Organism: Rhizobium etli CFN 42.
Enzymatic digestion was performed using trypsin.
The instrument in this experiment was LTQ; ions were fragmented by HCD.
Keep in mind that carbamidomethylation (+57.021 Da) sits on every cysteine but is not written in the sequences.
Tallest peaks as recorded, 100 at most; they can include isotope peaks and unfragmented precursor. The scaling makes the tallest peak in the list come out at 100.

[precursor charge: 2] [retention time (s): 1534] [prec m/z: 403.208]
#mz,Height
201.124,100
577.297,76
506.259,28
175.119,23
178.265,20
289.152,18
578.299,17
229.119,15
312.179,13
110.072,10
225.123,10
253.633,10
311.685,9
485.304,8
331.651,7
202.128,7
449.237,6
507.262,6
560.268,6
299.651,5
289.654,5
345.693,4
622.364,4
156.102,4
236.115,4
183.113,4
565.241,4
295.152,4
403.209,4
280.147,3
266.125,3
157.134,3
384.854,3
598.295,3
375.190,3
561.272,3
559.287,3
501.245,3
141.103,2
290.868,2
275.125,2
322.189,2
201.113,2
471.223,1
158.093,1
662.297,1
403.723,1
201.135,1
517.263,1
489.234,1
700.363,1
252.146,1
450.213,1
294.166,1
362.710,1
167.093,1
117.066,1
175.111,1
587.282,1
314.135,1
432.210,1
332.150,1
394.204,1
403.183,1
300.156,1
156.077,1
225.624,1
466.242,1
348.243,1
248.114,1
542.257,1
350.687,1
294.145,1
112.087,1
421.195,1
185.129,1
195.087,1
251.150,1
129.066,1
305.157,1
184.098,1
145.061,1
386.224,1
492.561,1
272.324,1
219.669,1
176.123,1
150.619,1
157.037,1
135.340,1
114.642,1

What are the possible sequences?
DIAGHHR 99%

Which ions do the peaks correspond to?
m/z 201.124: a2
m/z 577.297: y5
m/z 506.259: y4
m/z 175.119: y1
m/z 289.152: y5(2+)
m/z 578.299: y5 13C
m/z 229.119: b2
m/z 312.179: y2
m/z 110.072: immonium H
m/z 253.633: y4(2+)
m/z 202.128: a2 13C
m/z 449.237: y3
m/z 507.262: y4 13C
m/z 560.268: y5-NH3
m/z 289.654: y5(2+) 13C
m/z 345.693: y6(2+)
m/z 295.152: y2-NH3
m/z 403.209: precursor(2+)
m/z 266.125: AGH internal
m/z 157.134: IA-CO internal
m/z 561.272: y5-NH3 13C
m/z 275.125: HH internal
m/z 158.093: y1-NH3
m/z 489.234: y4-NH3
m/z 294.166: y2-H2O
m/z 167.093: GH-CO internal
m/z 432.210: y3-NH3
m/z 332.150: GHH internal
m/z 394.204: precursor-H2O(2+)
m/z 403.183: AGHH internal
m/z 112.087: immonium R-NH3
m/z 185.129: IA internal
m/z 195.087: GH internal
m/z 129.066: AG internal
m/z 176.123: y1 13C

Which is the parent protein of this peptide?
Magnesium transport protein CorA (corAch, Q2KBW5), residues 187 to 193.

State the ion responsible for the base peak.
Peak at m/z 201.124, assigned a2: the first 2 residues (DI), charge 1+, minus CO.

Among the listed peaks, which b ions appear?
b2.

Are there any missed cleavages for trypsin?
The peptide contains none.